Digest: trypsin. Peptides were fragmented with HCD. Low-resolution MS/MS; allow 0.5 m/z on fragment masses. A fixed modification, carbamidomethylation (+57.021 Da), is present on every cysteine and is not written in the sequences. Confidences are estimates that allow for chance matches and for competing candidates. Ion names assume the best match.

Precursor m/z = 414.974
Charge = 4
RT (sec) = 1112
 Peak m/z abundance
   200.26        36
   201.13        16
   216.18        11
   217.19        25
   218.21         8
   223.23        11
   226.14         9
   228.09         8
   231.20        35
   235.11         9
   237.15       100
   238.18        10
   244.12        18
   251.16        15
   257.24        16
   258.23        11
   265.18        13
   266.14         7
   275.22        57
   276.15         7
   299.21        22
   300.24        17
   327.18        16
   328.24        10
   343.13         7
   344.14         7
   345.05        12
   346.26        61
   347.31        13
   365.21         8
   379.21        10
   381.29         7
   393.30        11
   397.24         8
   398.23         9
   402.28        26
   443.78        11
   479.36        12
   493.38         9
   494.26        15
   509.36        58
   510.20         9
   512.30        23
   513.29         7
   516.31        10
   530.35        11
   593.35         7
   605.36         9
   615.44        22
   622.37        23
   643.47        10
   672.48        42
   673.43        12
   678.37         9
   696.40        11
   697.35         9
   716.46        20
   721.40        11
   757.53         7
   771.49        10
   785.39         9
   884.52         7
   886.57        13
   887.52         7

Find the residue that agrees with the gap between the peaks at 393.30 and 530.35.
A gap of 137.05 fits histidine (H), residue mass 137.06.

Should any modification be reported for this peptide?
None to report.

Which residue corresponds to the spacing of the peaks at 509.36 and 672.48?
The distance between the peaks is 163.12, which fits the residue mass of tyrosine (Y), 163.06.

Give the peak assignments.
275.22 → y2
346.26 → y3
509.36 → y4
672.48 → y5
771.49 → y6
265.18 → b2
393.30 → b3
530.35 → b4
643.47 → b5
757.53 → b6
379.21 → b6^2
886.57 → b7
443.78 → b7^2
493.38 → b8^2
257.24 → y2-18
512.30 → b4-18
237.15 → a2
365.21 → a3
615.44 → a5
510.20 → y4 M+1
673.43 → y5 M+1
887.52 → b7 M+1

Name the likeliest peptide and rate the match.
  TYKHINEVYYAKK (0.99)

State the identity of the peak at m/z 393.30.
The peak at m/z 393.30 belongs to b3, i.e. the first 3 residues (TYK), charge 1+.

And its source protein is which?
Dual specificity tyrosine-phosphorylation-regulated kinase 1A (DYRK1A, Q13627), residues 103 to 115 (not unique: other genes encoding it, 1).

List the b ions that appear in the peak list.
b2, b3, b4, b5, b6, b7 and b8.

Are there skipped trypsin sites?
The missed-cleavage count is 2, with no cut after K3 and K12.